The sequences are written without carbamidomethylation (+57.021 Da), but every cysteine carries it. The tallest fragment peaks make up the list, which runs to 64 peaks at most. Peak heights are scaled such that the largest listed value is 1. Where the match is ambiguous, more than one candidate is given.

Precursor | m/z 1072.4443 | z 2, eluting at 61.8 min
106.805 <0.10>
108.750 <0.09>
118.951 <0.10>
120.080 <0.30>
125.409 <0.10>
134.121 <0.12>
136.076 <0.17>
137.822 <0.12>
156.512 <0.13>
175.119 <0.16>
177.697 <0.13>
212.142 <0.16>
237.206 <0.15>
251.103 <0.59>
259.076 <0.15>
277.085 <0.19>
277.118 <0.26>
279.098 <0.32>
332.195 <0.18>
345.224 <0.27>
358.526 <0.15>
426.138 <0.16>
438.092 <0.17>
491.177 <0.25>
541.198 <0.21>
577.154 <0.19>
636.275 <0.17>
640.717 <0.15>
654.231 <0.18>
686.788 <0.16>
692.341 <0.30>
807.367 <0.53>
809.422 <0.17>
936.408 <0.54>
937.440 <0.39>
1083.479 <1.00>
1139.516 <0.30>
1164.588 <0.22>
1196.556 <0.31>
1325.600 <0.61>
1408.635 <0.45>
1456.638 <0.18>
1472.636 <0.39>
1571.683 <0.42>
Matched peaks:
120.080	imm F
136.076	imm Y
175.119	y1
251.103	a2
259.076	internal M(ox)E-18
277.085	internal M(ox)E
277.118	internal FE
279.098	b2
345.224	y3
491.177	b4-18
541.198	internal ETYM(ox)
654.231	b5-18
692.341	y6
807.367	y7
936.408	y8
1083.479	y9
1196.556	y10
1325.600	y11
1408.635	y12-64
1472.636	y12
Suggested sequence: DYETYM(ox)ELFEDMTDAVR - 99%
Modified residues: oxidation on M6
Theoretical neutral mass: 2142.8762 Da
Precursor error: -1.0 ppm
Explained intensity: 63%
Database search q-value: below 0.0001
Observed mass: 2142.874 Da
Further peaks fit a co-eluting peptide: AIFEIDSETMAGSSEEISTK (2+, m/z 1073.00): b3 332.195, y9 937.440, y14 1456.638, y15 1571.683

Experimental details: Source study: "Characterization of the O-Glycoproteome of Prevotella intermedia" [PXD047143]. The sample derives from Prevotella intermedia ATCC 25611 = DSM 20706. Experimental condition: strain: ATCC 25611. The digestion used trypsin. Tandem mass spectra were obtained on Orbitrap Fusion Lumos.